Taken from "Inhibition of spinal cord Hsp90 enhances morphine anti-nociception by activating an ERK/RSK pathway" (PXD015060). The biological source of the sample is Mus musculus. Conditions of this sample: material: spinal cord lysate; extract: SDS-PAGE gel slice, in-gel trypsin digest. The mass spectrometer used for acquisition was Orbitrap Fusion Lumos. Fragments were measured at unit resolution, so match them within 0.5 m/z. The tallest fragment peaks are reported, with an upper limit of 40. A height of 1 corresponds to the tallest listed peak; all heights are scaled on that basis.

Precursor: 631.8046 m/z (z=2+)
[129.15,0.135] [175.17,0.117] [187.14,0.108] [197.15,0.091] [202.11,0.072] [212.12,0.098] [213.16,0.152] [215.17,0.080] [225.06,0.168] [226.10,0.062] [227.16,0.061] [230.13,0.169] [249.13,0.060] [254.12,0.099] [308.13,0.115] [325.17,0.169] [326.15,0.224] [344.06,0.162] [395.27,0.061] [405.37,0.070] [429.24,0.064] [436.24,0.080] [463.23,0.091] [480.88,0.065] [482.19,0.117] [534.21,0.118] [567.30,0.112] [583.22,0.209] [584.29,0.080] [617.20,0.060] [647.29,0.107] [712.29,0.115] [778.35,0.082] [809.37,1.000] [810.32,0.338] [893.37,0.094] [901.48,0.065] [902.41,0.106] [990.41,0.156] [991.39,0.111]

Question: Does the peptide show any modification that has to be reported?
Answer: Yes. Modification entry: cyclisation to pyroglutamate on the N-terminus.

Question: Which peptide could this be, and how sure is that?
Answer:
1. [Gln->pyro-Glu]-QLTQPETSYGR [99%]

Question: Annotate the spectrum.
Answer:
ion	m/z
y1	175.17
a2	197.15
y2-NH3	215.17
b2	225.06
b3-H2O	308.13
b3	326.15
y3	395.27
y7++	405.37
b4-H2O	436.24
y4	482.19
b5-NH3	534.21
y10-H2O++	567.30
y5	583.22
y5 isotope	584.29
y6	712.29
y7	809.37
y7 isotope	810.32